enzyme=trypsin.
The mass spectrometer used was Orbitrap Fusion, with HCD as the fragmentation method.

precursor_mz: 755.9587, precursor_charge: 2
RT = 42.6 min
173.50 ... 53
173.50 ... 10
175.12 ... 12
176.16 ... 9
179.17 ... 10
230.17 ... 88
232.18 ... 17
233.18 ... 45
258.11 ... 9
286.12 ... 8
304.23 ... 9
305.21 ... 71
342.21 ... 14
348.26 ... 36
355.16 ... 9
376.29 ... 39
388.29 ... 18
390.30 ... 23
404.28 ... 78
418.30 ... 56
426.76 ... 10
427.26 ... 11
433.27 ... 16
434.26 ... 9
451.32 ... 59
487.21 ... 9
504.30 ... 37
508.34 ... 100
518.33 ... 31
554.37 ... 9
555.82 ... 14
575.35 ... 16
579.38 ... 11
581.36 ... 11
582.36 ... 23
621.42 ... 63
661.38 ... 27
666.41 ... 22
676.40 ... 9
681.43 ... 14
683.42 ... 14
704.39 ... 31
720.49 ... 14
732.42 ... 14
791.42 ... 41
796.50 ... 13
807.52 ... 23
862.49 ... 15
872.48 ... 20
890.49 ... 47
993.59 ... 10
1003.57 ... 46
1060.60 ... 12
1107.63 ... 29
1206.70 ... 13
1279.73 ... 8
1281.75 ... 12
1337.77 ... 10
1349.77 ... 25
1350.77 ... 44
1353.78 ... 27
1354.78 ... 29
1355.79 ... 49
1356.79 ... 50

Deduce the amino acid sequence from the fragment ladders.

The precursor's neutral mass is 1509.903 Da, given m/z 755.9587 and charge 2+.

Beginning at water plus a proton (19.018), read the y ions from the C-terminus:
y1 451.32: +432.30 = K(+304.21)
y2 508.34: +57.02 = G
y3 621.42: +113.08 = L/I
y4 720.49: +99.07 = V
y5 807.52: +87.03 = S
y(n) 993.59: +186.07 = a gap, perhaps W, or A + D, or E + G
y(n) 1107.63: +114.04 = N
MH+ minus the last y ion: 403.28 = V with the terminal +304.21

b series, read from the N-terminus, starting from a proton (1.007):
b1 404.28: +403.27 = V with the terminal +304.21
b2 518.33: +114.05 = N
b3 575.35: +57.02 = G
b4 704.39: +129.04 = E
b5 791.42: +87.03 = S
b6 890.49: +99.07 = V
b7 1003.57: +113.08 = L/I
b8 1060.60: +57.03 = G
Subtract the last b ion from the whole peptide (MH+, less water): 432.30 = K(+304.21)

The matched sequence, [TMTpro]-VNGESVIGK[TMTpro], has a theoretical mass of 1509.901 Da. The ladders do not distinguish L from I.

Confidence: very high, 99%
Ion assignments:
305.21	cleaved tag
376.29	a1
404.28	b1
451.32	y1
508.34	y2
518.33	b2
575.35	b3
621.42	y3
676.40	a4
704.39	b4
720.49	y4
791.42	b5
807.52	y5
862.49	a6
872.48	b6-H2O
890.49	b6
993.59	y7
1003.57	b7
1060.60	b8
1107.63	y8